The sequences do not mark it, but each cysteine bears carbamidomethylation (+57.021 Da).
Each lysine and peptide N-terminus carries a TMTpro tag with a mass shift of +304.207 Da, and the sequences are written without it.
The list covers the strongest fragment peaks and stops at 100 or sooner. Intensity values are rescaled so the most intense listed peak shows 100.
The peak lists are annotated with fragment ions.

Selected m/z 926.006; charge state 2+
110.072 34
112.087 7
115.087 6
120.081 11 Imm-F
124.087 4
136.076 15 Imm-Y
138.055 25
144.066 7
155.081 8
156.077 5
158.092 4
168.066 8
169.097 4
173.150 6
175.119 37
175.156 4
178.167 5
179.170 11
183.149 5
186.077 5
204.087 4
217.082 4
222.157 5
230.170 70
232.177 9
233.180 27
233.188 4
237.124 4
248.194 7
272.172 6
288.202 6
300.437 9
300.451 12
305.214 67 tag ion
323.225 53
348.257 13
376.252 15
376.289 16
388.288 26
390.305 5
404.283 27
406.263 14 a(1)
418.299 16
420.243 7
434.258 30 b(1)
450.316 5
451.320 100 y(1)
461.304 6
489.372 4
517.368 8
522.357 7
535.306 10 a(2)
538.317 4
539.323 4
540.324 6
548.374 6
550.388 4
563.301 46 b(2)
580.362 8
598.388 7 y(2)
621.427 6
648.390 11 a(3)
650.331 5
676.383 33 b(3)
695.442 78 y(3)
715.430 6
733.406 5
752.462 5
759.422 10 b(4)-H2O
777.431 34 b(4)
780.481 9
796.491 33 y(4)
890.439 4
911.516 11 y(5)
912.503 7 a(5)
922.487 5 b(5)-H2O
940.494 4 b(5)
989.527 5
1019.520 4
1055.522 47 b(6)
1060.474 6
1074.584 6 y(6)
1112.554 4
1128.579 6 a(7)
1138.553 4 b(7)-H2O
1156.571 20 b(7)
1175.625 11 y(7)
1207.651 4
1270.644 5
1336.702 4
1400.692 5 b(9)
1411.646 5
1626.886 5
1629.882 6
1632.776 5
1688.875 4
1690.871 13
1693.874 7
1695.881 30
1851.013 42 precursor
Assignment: EEITYDTPFK
P(correct): 99%
Other contenders: none found
PTMs: only the fixed ones
Calculated mass: 1849.9959 Da
Explained intensity: 47%
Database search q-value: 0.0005
Protein match: Galectin-8 (LGALS8, O00214)
Position in protein: 89-98
Precursor neutral mass: 1849.997 Da

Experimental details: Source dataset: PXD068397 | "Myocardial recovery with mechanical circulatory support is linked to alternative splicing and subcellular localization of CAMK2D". Organism of origin: Homo sapiens. Peptides were produced with trypsin as the protease. Measurements were performed with Q Exactive HF-X as the instrument. Fragment m/z values are singly charged equivalents where a charge could be assigned, and as recorded otherwise.